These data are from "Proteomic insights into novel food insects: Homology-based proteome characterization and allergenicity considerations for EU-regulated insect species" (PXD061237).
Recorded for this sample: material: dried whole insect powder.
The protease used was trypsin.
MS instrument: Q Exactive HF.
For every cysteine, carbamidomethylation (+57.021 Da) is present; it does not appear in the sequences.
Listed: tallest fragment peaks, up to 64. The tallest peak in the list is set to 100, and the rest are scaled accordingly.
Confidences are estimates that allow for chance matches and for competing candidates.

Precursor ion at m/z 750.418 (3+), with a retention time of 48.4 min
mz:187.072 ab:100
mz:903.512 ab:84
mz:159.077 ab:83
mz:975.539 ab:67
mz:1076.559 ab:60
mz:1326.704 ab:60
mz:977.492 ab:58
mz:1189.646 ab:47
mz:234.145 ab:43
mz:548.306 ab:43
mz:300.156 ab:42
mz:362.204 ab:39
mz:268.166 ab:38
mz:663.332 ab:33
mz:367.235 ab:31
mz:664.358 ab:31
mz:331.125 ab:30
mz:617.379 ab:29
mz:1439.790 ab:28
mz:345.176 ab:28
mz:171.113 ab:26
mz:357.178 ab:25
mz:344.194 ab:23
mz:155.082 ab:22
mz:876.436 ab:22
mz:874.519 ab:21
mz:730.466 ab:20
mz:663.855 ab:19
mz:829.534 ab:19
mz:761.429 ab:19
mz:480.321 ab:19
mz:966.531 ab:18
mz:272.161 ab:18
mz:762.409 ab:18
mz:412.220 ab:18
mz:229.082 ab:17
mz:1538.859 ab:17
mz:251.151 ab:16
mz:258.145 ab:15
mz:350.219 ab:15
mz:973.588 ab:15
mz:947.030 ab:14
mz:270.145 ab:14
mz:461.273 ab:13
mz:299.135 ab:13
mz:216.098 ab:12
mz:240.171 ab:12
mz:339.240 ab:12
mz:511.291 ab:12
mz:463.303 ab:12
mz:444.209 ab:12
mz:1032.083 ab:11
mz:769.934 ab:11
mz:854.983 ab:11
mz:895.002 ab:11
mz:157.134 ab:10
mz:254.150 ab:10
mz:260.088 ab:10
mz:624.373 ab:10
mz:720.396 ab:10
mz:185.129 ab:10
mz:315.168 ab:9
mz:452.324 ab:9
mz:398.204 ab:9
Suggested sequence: DAIGSPGIVLHLVTNVDSVQSK
Confidence in the match: confident
Could also be: none close
Mods: none
Calculated monoisotopic mass: 2248.2063 Da
Matched intensity: 83%
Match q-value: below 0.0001
Protein match: Apolipophorins (Q9U943)
Protein positions: 3241-3262
Measured neutral mass: 2248.232 Da
Residues the ladder does not order: D1-A2, G7-I8, N15-V16, S21-K22
Fragment assignments:
mz:187.072 ab:100 "b2"
mz:903.512 ab:84 "y17^2+"
mz:159.077 ab:83 "a2"
mz:975.539 ab:67 "y19^2+"
mz:1076.559 ab:60 "y10"
mz:1326.704 ab:60 "y12"
mz:977.492 ab:58 "y9"
mz:1189.646 ab:47 "y11"
mz:234.145 ab:43 "y2"
mz:548.306 ab:43 "y5"
mz:300.156 ab:42 "b3"
mz:362.204 ab:39 "y3"
mz:268.166 ab:38 "internal-PGI"
mz:663.332 ab:33 "y6"
mz:367.235 ab:31 "internal-PGIV"
mz:664.358 ab:31 "y12^2+ isotope"
mz:331.125 ab:30 "none"
mz:617.379 ab:29 "internal-PGIVLH"
mz:1439.790 ab:28 "y13"
mz:345.176 ab:28 "y3-NH3"
mz:171.113 ab:26 "internal-IG"
mz:357.178 ab:25 "b4"
mz:344.194 ab:23 "y3-H2O"
mz:155.082 ab:22 "internal-PG"
mz:876.436 ab:22 "y8"
mz:874.519 ab:21 "none"
mz:730.466 ab:20 "none"
mz:663.855 ab:19 "y12^2+"
mz:829.534 ab:19 "none"
mz:761.429 ab:19 "none"
mz:480.321 ab:19 "internal-PGIVL"
mz:966.531 ab:18 "y19-H2O^2+"
mz:272.161 ab:18 "a3"
mz:762.409 ab:18 "none"
mz:412.220 ab:18 "none"
mz:229.082 ab:17 "none"
mz:1538.859 ab:17 "y14"
mz:251.151 ab:16 "internal-LH"
mz:258.145 ab:15 "internal-IGS"
mz:350.219 ab:15 "internal-VLH"
mz:973.588 ab:15 "none"
mz:947.030 ab:14 "y18^2+"
mz:270.145 ab:14 "none"
mz:461.273 ab:13 "y4"
mz:299.135 ab:13 "internal-GSPG"
mz:216.098 ab:12 "internal-TN"
mz:240.171 ab:12 "none"
mz:339.240 ab:12 "none"
mz:511.291 ab:12 "none"
mz:463.303 ab:12 "internal-IVLH"
mz:444.209 ab:12 "b5"
mz:1032.083 ab:11 "y20^2+"
mz:769.934 ab:11 "y14^2+"
mz:854.983 ab:11 "y16^2+"
mz:895.002 ab:11 "y17-NH3^2+"
mz:157.134 ab:10 "internal-AI-CO"
mz:254.150 ab:10 "none"
mz:260.088 ab:10 "none"
mz:624.373 ab:10 "none"
mz:720.396 ab:10 "y13^2+"
mz:185.129 ab:10 "internal-AI"
mz:315.168 ab:9 "internal-VTN"
mz:452.324 ab:9 "none"
mz:398.204 ab:9 "none"